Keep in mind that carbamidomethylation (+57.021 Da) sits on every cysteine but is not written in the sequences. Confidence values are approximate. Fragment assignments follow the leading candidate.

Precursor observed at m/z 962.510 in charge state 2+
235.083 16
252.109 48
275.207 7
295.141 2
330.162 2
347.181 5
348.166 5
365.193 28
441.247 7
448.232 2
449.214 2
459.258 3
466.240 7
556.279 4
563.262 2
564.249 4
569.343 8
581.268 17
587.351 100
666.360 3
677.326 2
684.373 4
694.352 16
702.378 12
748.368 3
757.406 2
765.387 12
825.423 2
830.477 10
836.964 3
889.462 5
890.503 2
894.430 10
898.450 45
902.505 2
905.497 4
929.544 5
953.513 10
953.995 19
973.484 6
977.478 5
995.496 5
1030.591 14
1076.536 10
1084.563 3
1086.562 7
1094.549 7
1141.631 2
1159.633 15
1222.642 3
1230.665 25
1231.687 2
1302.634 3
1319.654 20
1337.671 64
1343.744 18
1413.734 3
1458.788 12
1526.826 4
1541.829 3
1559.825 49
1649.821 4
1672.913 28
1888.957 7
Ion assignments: 235.08 (b(2)-NH3), 252.11 (b(2)), 275.21 (y(2)), 347.18 (b(3)-H2O), 348.17 (b(3)-NH3), 365.19 (b(3)), 441.25 (int(PSQK)), 448.23 (b(4)-H2O), 449.21 (b(4)-NH3), 466.24 (b(4)), 563.26 (b(5)-H2O), 564.25 (b(5)-NH3), 569.34 (y(5)-H2O), 581.27 (b(5)), 587.35 (y(5)), 666.36 (a(6)), 677.33 (b(6)-NH3), 684.37 (y(6)-H2O), 694.35 (b(6)), 702.38 (y(6)), 748.37 (b(7)-NH3), 765.39 (b(7)), 825.42 (b(15)^2+), 830.48 (y(7)), 836.96 (y(15)^2+), 889.46 (b(16)^2+), 894.43 (b(8)), 905.50 (y(16)^2+), 929.54 (y(8)), 953.51 (prec-H2O^2+), 954.00 (prec-NH3^2+), 977.48 (b(9)-H2O), 1030.59 (y(9)), 1076.54 (b(10)-H2O), 1094.55 (b(10)), 1141.63 (y(10)-H2O), 1159.63 (y(10)), 1222.64 (b(11)), 1230.67 (y(11)), 1319.65 (b(12)-H2O), 1337.67 (b(12)), 1343.74 (y(12)), 1458.79 (y(13)), 1541.83 (y(14)-H2O), 1559.83 (y(14)), 1649.82 (b(15)), 1672.91 (y(15))
Leading candidate: NHLTDLAETVKDPSQKK
Confidence in the match: 99%
Lower-ranked matches: none
Explained intensity: 87%; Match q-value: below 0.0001; Protein: UTP--glucose-1-phosphate uridylyltransferase (SMACR_04810, A0A8S8ZWD4); Protein positions: 51-67; Species: Sordaria macrospora; Stretches of unproven order: P13-Q15

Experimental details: The analysed material came from Sordaria macrospora. The sample: strain: R19027 (wild type); genotype: wild type; genome: PRJNA391581; material: mycelium; time: 7 days; medium: BMM liquid medium; method: trypsin digestion, pH 8. Protease for the digest: trypsin.